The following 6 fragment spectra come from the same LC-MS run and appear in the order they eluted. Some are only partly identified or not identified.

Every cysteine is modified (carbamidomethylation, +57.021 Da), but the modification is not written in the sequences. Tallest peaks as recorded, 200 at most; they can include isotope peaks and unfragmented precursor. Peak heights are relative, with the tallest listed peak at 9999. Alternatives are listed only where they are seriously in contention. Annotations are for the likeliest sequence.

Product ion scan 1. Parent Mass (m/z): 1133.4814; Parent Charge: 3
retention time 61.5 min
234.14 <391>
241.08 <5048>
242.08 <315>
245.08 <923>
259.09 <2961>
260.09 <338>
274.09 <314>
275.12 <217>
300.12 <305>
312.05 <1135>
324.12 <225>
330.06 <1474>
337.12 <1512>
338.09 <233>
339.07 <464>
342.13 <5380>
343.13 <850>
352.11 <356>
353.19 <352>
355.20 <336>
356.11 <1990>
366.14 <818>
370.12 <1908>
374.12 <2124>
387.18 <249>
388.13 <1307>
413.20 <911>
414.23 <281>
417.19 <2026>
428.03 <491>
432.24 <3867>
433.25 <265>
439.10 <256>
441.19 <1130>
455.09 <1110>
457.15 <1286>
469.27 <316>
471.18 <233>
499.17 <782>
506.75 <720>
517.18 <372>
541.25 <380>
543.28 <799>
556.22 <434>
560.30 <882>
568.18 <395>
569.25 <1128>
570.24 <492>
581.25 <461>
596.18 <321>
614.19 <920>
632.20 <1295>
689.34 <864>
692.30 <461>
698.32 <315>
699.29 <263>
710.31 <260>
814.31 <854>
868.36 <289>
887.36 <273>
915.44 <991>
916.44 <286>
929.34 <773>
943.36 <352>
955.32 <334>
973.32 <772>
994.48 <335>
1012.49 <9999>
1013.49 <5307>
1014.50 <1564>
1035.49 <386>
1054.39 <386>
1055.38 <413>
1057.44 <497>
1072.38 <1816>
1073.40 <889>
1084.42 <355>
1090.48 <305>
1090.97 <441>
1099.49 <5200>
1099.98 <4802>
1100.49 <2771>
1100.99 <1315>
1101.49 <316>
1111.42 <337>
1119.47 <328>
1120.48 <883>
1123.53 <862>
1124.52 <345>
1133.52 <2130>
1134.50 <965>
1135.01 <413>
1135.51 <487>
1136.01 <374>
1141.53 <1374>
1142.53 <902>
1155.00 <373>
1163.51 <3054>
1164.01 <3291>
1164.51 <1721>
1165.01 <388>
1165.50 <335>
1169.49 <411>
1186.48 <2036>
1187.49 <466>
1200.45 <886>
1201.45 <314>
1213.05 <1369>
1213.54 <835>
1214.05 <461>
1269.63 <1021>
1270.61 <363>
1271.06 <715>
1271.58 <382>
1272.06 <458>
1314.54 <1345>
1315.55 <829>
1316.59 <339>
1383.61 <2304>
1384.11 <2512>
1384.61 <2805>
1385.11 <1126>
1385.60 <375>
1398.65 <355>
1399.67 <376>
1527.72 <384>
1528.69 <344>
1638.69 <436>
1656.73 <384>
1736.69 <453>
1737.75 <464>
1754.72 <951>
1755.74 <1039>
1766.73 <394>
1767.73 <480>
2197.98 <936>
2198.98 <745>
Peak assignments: 234.14 [y2], 432.24 [y4], 560.30 [y5], 689.34 [y6], 915.44 [y8], 1012.49 [y9], 506.75 [y9(2+)], 1141.53 [y10], 1269.63 [y11], 1398.65 [y12], 1527.72 [y13], 1656.73 [y14], 2197.98 [y19], 1099.49 [y19(2+)], 1163.51 [y21(2+)], 1213.05 [y22(2+)], 1383.61 [y25(2+)], 259.09 [b2], 388.13 [b3], 517.18 [b4], 632.20 [b5], 973.32 [b8], 1072.38 [b9], 1200.45 [b11], 414.23 [y4-18], 543.28 [y5-17], 994.48 [y9-18], 1123.53 [y10-18], 1090.48 [y19-18(2+)], 1155.00 [y21-17(2+)], 241.08 [b2-18], 370.12 [b3-18], 499.17 [b4-18], 614.19 [b5-18], 955.32 [b8-18], 1054.39 [b9-18], 1111.42 [b10-18], 245.08 [internal ED], 300.12 [internal PSD], 324.12 [internal EDP-18], 342.13 [internal EDP], 355.20 [internal KEP], 356.11 [internal EED-18], 374.12 [internal EED], 387.18 [internal EEK], 441.19 [internal PEDV], 457.15 [internal DPED], 569.25 [internal PEDVGA], 581.25 [internal PPEEQ], 242.08 [b2-18 isotope], 260.09 [b2 isotope], 343.13 [internal EDP isotope], 433.25 [y4 isotope], 916.44 [y8 isotope], 1013.49 [y9 isotope], 1014.50 [y9 2nd isotope], 1090.97 [y19-18(2+) isotope], 1099.98 [y19(2+) isotope], 1100.49 [y19(2+) 2nd isotope], 1100.99 [y19(2+) 3rd isotope], 1124.52 [y10-18 isotope], 1142.53 [y10 isotope], 1164.01 [y21(2+) isotope], 1164.51 [y21(2+) 2nd isotope], 1165.01 [y21(2+) 3rd isotope], 1201.45 [b11 isotope], 1213.54 [y22(2+) isotope], 1384.11 [y25(2+) isotope], 1384.61 [y25(2+) 2nd isotope], 1385.11 [y25(2+) 3rd isotope], 2198.98 [y19 isotope]
Sequences that fit:
* EEEEDPEDVGAPSDNQEEEKEPPEEQPTSK selected as M+1 (99%)

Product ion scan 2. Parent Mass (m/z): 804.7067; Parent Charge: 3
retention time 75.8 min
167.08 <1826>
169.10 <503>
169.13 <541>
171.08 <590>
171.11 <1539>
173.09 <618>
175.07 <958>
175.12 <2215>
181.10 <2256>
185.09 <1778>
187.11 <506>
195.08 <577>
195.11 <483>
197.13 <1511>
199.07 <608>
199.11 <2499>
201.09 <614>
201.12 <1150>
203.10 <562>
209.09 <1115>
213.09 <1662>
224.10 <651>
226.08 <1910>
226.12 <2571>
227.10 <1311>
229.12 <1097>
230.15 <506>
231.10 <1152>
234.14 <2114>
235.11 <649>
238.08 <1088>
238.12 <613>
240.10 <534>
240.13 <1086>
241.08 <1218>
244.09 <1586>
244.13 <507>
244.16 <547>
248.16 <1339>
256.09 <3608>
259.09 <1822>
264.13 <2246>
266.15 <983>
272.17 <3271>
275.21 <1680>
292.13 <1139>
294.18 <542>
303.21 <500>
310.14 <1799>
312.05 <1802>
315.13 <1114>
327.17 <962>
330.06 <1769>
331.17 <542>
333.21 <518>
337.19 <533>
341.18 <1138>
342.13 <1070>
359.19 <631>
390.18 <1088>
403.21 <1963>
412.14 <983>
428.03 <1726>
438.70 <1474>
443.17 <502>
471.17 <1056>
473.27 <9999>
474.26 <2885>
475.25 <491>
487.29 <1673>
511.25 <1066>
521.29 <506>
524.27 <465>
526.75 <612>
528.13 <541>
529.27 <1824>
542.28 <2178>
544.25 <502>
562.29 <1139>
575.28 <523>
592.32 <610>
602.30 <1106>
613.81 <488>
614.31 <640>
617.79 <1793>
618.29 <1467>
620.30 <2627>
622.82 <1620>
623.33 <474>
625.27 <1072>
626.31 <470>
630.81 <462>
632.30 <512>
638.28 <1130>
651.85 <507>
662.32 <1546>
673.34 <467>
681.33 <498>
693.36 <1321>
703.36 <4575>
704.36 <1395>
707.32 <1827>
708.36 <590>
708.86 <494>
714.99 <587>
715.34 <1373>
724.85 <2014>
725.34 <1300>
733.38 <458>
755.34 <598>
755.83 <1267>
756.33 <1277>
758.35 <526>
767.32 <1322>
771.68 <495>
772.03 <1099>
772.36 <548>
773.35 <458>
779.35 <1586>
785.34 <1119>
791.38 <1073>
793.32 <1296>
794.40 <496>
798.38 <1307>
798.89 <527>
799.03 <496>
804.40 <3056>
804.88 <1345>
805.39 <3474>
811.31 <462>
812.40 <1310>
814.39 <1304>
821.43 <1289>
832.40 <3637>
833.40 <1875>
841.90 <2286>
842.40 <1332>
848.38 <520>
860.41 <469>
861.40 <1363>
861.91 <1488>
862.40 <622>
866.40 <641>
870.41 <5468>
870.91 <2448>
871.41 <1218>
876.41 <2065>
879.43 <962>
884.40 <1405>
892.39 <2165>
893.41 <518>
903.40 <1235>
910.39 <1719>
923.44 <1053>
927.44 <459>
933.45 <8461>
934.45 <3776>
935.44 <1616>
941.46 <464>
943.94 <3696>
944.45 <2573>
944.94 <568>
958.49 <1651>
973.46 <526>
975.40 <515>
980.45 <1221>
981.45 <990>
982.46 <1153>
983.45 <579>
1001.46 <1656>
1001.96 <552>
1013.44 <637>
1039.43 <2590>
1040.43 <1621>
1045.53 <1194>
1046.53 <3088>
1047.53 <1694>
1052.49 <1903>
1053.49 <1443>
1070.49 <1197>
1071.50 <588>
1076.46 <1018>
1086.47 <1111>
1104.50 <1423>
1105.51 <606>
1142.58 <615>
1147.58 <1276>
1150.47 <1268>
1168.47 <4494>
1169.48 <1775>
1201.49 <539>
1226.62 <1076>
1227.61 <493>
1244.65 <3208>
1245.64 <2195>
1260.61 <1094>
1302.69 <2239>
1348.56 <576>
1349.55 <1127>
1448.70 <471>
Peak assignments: 248.16 [y2], 473.27 [y4], 703.36 [y6], 832.40 [y7], 933.45 [y8], 1046.53 [y9], 1147.58 [y10], 622.82 [y11(2+)], 359.19 [b3], 811.31 [b7], 910.39 [b8], 1039.43 [b9], 1168.47 [b10], 814.39 [y7-18], 1226.62 [y11-18], 613.81 [y11-18(2+)], 240.13 [b2-18], 341.18 [b3-18], 626.31 [b6-18], 793.32 [b7-18], 941.46 [b9-98], 1070.49 [b10-98], 1348.56 [b12-18], 1349.55 [b12-17], 230.15 [a2], 799.03 [precursor-17(3+)], 327.17 [internal PQT], 614.31 [y11-18(2+) isotope], 833.40 [y7 isotope], 934.45 [y8 isotope], 1040.43 [b9 isotope], 1047.53 [y9 isotope], 1169.48 [b10 isotope], 1227.61 [y11-18 isotope]
Sequences that fit:
* KETSTPS(ph)VQ(deam)EPTLTETEPQTK (85%)
* something unlisted (15%)

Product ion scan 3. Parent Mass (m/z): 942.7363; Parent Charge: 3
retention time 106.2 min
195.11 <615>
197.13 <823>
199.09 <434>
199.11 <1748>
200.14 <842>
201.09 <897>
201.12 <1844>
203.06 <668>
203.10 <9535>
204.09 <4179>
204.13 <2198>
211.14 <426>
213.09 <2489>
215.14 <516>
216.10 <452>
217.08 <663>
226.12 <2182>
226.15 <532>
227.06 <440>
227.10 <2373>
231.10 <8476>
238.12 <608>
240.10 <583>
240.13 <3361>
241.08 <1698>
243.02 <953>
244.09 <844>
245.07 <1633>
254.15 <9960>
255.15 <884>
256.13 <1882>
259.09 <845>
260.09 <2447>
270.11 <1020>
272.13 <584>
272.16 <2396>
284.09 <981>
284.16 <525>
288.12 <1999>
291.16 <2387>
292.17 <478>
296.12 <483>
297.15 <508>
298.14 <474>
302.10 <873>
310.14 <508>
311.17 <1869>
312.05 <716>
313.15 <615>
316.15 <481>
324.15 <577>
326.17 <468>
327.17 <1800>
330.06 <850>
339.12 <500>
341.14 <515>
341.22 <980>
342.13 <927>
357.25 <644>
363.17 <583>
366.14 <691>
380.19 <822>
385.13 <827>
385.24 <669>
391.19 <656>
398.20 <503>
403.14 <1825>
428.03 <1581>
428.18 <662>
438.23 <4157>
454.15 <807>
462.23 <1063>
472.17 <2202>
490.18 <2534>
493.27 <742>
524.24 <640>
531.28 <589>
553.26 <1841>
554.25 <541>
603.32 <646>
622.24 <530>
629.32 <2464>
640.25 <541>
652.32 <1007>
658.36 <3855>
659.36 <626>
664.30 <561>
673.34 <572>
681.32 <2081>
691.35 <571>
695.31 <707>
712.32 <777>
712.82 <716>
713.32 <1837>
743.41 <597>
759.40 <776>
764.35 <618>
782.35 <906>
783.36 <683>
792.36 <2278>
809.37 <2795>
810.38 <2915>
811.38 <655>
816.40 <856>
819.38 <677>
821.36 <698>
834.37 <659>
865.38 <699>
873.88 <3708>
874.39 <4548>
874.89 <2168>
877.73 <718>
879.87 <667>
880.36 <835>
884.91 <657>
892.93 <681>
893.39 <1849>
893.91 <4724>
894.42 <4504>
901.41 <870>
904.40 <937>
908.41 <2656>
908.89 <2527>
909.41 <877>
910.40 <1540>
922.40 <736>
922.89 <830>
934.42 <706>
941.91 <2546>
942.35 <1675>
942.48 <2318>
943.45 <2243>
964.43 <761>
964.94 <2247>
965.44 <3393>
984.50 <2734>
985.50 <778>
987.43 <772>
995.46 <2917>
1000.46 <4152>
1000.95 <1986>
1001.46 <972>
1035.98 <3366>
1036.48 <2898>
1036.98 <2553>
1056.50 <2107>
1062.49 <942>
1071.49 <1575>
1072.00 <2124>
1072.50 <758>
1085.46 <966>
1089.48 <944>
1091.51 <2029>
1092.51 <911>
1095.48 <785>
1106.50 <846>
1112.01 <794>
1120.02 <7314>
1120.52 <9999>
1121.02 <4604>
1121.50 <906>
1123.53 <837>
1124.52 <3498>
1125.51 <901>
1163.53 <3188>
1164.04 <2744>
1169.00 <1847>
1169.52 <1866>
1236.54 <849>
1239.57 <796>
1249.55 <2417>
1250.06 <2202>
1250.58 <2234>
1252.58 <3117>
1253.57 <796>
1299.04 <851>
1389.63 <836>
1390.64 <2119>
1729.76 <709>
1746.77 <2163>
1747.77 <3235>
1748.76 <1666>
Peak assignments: 204.13 [y2], 291.16 [y3], 438.23 [y4], 553.26 [y5], 681.32 [y6], 809.37 [y7], 995.46 [y9], 1124.52 [y10], 1252.58 [y11], 1389.63 [y12], 695.31 [y12(2+)], 1746.77 [y15], 873.88 [y15(2+)], 1169.00 [y21(2+)], 231.10 [b2], 288.12 [b3], 403.14 [b4], 490.18 [b5], 1106.50 [y10-18], 554.25 [y10-17(2+)], 1729.76 [y15-17], 865.38 [y15-17(2+)], 908.41 [y16-98(2+)], 964.94 [y17-98(2+)], 1000.46 [y18-98(2+)], 1035.98 [y19-98(2+)], 1071.49 [y20-98(2+)], 1120.02 [y21-98(2+)], 1163.53 [y22-98(2+)], 1249.55 [y24-98(2+)], 213.09 [b2-18], 270.11 [b3-18], 385.13 [b4-18], 472.17 [b5-18], 640.25 [b7-18], 203.10 [a2], 199.11 [internal PQ(deam)-28], 203.06 [internal DS], 216.10 [internal QD-28], 217.08 [internal ES], 227.10 [internal PQ(deam)], 238.12 [internal SPA-18], 240.13 [internal PAA], 244.09 [internal QD], 256.13 [internal SPA], 260.09 [internal GDS], 284.09 [internal EGD-18], 298.14 [internal ESV-18], 302.10 [internal EGD], 311.17 [internal PAAA], 316.15 [internal ESV], 327.17 [internal SPAA], 292.17 [y3 isotope], 810.38 [y7 isotope], 811.38 [y7 2nd isotope], 874.39 [y15(2+) isotope], 874.89 [y15(2+) 2nd isotope], 965.44 [y17-98(2+) isotope], 1036.48 [y19-98(2+) isotope], 1036.98 [y19-98(2+) 2nd isotope], 1072.00 [y20-98(2+) isotope], 1072.50 [y20-98(2+) 2nd isotope], 1120.52 [y21-98(2+) isotope], 1121.02 [y21-98(2+) 2nd isotope], 1164.04 [y22-98(2+) isotope], 1250.06 [y24-98(2+) isotope], 1747.77 [y15 isotope]
Sequences that fit:
* TEGDSPAAALS(ph)PQ(deam)MHQESVQQDFSGK (90%)

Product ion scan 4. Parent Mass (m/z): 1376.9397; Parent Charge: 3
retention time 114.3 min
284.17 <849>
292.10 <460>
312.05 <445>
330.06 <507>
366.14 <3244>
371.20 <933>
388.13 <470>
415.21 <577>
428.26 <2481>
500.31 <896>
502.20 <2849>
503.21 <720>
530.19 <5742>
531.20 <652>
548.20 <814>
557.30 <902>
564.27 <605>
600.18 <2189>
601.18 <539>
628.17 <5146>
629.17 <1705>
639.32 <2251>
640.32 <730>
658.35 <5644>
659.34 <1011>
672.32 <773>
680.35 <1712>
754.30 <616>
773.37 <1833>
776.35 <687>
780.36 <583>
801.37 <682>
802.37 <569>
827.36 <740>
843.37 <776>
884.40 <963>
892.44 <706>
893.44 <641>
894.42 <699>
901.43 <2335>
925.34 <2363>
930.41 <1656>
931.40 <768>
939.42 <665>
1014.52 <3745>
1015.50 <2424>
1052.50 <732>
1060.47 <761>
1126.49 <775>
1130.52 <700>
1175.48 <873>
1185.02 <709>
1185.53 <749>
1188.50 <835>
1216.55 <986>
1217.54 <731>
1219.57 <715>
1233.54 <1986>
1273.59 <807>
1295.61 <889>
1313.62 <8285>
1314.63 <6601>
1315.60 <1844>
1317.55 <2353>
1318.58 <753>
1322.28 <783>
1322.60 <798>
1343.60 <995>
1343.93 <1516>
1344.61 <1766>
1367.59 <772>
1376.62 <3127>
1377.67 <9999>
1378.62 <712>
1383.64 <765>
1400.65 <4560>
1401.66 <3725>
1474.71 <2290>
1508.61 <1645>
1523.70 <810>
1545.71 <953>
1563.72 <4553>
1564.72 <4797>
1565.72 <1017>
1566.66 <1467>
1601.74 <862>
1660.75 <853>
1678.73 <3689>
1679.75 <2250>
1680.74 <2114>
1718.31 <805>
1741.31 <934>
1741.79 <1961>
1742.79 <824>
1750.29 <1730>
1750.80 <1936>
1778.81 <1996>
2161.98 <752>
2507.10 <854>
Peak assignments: 284.17 [y2], 371.20 [y3], 658.35 [y6], 773.37 [y7], 901.43 [y8], 1014.52 [y9], 1216.55 [y11], 1313.62 [y12], 1400.65 [y13], 1563.72 [y14], 1678.73 [y15], 2161.98 [y20], 1378.62 [y25(2+)], 1564.72 [y29(2+)], 1741.79 [y33(2+)], 1508.61 [b14], 1060.47 [b20(2+)], 1175.48 [b22(2+)], 884.40 [y8-17], 1295.61 [y12-18], 1383.64 [y13-17], 1545.71 [y14-18], 1660.75 [y15-18], 628.17 [b5-17], 925.34 [b8-17], 1273.59 [b13-98], 1233.54 [b24-98(2+)], 1343.60 [precursor-98(3+)], 629.17 [b5-17 isotope], 1314.63 [y12 isotope], 1343.93 [precursor-98(3+) isotope], 1401.66 [y13 isotope]
Sequences that fit:
* QS(ph)PDHPTVGAGMLHITENGPTEVDYSPSDIQDSSLSHK selected as M+2 (55%)
* QS(ph)PDHPTVGAGMLHITEN(deam)GPTEVDYSPSDIQDSSLSHK selected as M+1 (20%)
* Q(deam)S(ph)PDHPTVGAGMLHITENGPTEVDYSPSDIQDSSLSHK selected as M+1 (10%)
* something unlisted (15%)
Either deamidation, or the instrument picked a heavier isotope.

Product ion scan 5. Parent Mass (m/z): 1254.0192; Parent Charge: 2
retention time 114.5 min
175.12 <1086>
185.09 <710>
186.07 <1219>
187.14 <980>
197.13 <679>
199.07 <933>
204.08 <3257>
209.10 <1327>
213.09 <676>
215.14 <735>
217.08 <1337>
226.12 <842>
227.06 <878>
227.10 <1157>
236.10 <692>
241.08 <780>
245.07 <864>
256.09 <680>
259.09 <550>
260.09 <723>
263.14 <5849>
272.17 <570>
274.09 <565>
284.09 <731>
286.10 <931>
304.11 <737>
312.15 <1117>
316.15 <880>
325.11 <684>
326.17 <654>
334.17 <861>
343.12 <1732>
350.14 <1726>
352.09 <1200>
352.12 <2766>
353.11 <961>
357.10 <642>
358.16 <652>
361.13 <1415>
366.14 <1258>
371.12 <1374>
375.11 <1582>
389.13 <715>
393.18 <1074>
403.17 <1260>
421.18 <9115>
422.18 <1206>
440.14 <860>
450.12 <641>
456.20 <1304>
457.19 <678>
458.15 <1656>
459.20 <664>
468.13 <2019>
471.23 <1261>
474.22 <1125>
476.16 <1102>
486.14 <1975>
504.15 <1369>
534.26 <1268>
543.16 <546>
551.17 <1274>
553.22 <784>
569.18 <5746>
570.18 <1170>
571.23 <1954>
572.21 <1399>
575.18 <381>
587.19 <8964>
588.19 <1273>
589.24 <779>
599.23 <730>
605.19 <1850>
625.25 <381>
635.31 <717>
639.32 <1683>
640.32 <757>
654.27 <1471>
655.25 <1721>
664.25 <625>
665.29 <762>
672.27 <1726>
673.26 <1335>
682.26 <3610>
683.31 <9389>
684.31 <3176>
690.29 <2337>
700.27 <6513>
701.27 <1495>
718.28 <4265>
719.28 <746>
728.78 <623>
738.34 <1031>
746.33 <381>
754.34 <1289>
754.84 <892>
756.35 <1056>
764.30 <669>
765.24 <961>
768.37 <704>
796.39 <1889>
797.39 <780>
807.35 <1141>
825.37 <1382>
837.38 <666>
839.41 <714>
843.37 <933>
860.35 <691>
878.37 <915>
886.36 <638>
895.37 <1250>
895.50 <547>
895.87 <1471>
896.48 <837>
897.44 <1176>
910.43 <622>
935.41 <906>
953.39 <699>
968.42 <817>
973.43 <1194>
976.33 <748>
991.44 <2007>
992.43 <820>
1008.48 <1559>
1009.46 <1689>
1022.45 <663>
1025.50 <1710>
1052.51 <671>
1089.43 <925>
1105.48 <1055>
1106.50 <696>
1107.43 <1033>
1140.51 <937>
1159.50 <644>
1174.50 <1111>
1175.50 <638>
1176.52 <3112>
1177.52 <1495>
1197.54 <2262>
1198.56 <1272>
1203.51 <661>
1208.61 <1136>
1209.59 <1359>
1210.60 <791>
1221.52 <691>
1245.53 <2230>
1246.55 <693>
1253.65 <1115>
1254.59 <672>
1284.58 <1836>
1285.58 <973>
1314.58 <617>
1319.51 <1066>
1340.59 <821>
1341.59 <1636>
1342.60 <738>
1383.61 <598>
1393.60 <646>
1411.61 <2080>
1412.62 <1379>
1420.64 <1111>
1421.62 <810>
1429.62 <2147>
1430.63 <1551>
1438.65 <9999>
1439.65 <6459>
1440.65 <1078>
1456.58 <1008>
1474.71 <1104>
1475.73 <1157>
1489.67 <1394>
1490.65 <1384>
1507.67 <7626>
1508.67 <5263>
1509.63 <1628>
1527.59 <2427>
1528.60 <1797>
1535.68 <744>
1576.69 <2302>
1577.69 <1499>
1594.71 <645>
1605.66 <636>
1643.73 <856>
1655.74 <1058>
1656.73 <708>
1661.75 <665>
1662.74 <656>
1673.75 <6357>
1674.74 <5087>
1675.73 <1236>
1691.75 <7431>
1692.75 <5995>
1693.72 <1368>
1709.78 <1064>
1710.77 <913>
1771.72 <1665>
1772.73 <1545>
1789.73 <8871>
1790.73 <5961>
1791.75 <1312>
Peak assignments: 263.14 [y2], 334.17 [y3], 471.23 [y4], 683.31 [y6], 796.39 [y7], 897.44 [y8], 1025.50 [y9], 1140.51 [y10], 1197.54 [y11], 1284.58 [y12], 1341.59 [y13], 1438.65 [y14], 1789.73 [y17], 895.37 [y17(2+)], 245.07 [b2], 389.13 [b4], 504.15 [b5], 605.19 [b6], 718.28 [b7], 665.29 [y6-18], 1008.48 [y9-17], 1420.64 [y14-18], 1421.62 [y14-17], 1507.67 [y15-18], 754.34 [y15-18(2+)], 1594.71 [y16-98], 1691.75 [y17-98], 1771.72 [y17-18], 886.36 [y17-18(2+)], 227.06 [b2-18], 284.09 [b3-18], 371.12 [b4-18], 486.14 [b5-18], 587.19 [b6-18], 700.27 [b7-18], 217.08 [a2], 361.13 [a4], 476.16 [a5], 690.29 [a7], 185.09 [internal SP], 187.14 [internal TL-28], 197.13 [internal TL-18], 209.10 [internal HA], 213.09 [internal PD], 215.14 [internal TL], 260.09 [internal N(deam)GS], 286.10 [internal SDT-18], 304.11 [internal SDT], 326.17 [internal LPD], 350.14 [internal PDH], 352.09 [internal PS(ph)S], 375.11 [internal N(deam)GSD], 421.18 [internal PDHA], 422.18 [internal PDHA isotope], 588.19 [b6-18 isotope], 684.31 [y6 isotope], 701.27 [b7-18 isotope], 719.28 [b7 isotope], 754.84 [y15-18(2+) isotope], 895.87 [y17(2+) isotope], 1285.58 [y12 isotope], 1342.60 [y13 isotope], 1439.65 [y14 isotope], 1440.65 [y14 2nd isotope], 1508.67 [y15-18 isotope], 1692.75 [y17-98 isotope], 1772.73 [y17-18 isotope], 1790.73 [y17 isotope], 1791.75 [y17 2nd isotope]
Sequences that fit:
* EN(deam)GSDTLPS(ph)SPGSGDQTLPDHAPF (90%)

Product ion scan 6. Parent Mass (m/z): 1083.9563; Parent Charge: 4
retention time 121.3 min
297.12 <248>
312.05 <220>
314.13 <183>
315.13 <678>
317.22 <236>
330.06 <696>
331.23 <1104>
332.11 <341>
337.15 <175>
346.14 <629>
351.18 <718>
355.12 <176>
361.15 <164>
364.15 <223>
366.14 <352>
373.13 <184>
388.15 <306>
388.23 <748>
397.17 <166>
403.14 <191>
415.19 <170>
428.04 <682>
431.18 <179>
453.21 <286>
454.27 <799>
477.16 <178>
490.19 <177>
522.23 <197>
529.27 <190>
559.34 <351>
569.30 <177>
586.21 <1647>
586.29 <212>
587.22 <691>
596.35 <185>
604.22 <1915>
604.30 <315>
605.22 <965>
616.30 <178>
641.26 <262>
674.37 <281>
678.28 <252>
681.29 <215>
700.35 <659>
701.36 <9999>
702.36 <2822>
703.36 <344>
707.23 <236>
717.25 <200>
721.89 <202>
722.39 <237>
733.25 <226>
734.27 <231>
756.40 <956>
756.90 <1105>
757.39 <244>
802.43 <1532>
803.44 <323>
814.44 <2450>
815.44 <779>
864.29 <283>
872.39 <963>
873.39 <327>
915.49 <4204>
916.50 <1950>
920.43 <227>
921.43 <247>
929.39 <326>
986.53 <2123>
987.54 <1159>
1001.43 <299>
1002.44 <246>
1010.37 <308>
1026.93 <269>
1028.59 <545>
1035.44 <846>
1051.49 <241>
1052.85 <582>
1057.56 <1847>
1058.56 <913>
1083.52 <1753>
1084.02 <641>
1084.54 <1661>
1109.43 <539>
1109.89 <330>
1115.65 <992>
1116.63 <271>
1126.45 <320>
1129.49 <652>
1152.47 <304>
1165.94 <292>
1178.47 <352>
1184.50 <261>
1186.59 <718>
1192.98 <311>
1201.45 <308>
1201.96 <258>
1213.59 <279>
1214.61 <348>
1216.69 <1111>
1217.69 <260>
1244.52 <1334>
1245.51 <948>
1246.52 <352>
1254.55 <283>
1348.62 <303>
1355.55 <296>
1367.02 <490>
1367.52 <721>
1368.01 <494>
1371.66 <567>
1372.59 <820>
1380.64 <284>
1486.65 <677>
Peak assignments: 388.23 [y4], 604.30 [y6], 701.36 [y7], 351.18 [y7(2+)], 814.44 [y8], 915.49 [y9], 986.53 [y10], 1057.56 [y11], 529.27 [y11(2+)], 1186.59 [y12], 1371.66 [y14], 453.21 [b4], 864.29 [b7], 1052.85 [b18(2+)], 1165.94 [b20(2+)], 1201.45 [b21(2+)], 1367.02 [b24(2+)], 586.29 [y6-18], 522.23 [b5-98], 1010.37 [b9-98], 1152.47 [b21-98(2+)], 297.12 [internal EGQ-18], 314.13 [internal PSE], 315.13 [internal EGQ], 332.11 [internal SED], 403.14 [internal ASED], 702.36 [y7 isotope], 703.36 [y7 2nd isotope], 815.44 [y8 isotope], 916.50 [y9 isotope], 987.54 [y10 isotope], 1058.56 [y11 isotope], 1367.52 [b24(2+) isotope], 1368.01 [b24(2+) 2nd isotope]
Sequences that fit:
* HSLDS(ph)DEEDDDEGSSKYDILASEDVEGQEAATLPSEGGVR selected as M+1 (65%)
* HSLDSDEEDDDEGSS(ph)KYDILASEDVEGQEAATLPSEGGVR selected as M+1 (10%)
* HSLDSDEEDDDEGS(ph)SKYDILASEDVEGQEAATLPSEGGVR selected as M+1 (10%)
* something unlisted (15%)
Too few site-determining ions to place the modification firmly.

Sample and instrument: The study's record names Macaca mulatta and Rattus norvegicus. Cleavage enzyme: trypsin. Instrument for these spectra: Q Exactive.